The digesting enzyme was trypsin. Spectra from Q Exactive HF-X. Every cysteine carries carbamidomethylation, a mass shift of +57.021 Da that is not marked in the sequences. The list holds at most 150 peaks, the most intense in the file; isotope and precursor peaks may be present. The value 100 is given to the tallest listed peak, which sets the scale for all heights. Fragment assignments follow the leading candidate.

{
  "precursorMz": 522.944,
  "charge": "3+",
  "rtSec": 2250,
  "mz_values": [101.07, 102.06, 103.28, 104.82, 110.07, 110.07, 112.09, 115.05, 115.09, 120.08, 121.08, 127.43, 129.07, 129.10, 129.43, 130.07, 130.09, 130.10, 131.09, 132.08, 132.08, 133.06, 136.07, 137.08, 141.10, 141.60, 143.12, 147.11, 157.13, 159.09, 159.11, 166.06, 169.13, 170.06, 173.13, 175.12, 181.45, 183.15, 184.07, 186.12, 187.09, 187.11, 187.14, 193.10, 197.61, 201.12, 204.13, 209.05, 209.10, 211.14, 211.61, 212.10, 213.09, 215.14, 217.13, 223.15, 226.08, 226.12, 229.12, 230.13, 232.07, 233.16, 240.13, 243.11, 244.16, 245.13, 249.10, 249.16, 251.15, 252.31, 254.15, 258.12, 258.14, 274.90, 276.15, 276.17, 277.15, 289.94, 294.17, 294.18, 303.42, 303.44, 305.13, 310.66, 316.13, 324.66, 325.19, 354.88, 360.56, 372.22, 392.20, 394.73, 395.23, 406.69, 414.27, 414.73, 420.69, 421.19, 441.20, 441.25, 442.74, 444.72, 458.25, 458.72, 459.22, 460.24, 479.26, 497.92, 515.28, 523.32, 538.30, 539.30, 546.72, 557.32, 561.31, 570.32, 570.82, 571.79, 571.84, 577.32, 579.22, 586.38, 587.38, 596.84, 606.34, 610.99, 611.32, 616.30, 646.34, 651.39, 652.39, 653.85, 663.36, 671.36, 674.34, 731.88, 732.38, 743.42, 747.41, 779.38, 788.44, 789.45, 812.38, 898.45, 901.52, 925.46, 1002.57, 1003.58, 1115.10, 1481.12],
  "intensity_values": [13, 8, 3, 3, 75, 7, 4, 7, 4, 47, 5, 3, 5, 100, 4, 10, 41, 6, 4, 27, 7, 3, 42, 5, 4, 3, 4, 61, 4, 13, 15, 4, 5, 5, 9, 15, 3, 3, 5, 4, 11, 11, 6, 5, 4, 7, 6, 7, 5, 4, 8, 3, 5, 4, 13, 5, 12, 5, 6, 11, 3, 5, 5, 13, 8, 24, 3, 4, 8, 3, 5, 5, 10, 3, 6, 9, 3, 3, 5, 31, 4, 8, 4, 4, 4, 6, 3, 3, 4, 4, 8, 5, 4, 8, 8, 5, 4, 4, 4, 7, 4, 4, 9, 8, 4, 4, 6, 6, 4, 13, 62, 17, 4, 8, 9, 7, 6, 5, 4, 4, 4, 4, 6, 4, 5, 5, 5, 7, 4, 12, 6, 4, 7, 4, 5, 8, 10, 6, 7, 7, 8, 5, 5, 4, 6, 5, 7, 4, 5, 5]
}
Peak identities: 147.11: y1, 294.18: y2, 441.25: y3, 538.30: y4, 651.39: y5, 788.44: y6, 394.73: y6 2+, 901.52: y7, 1002.57: y8, 570.32: y9 2+, 243.11: b2, 779.38: b7, 458.72: b8 2+, 129.10: y1-H2O, 130.09: y1-NH3, 276.17: y2-H2O, 277.15: y2-NH3, 561.31: y9-H2O 2+, 596.84: y10-H2O 2+, 653.85: y11-H2O 2+, 226.08: b2-NH3, 392.20: internal PFF, 101.07: imm. Q, 110.07: imm. H, 120.08: imm. F, 121.08: imm. F 13C, 131.09: y1-NH3 13C, 395.23: y6 2+ 13C, 459.22: b8 2+ 13C, 539.30: y4 13C, 570.82: y9 2+ 13C, 652.39: y5 13C, 789.45: y6 13C, 1003.58: y8 13C
Candidates:
1. NQNAHTIHLPFFK - very strong
Modifications: none; Elemental formula: C73H107N21O18; Explained intensity: 46%; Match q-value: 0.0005; Order not shown by the fragments: N1-Q2, N3-A4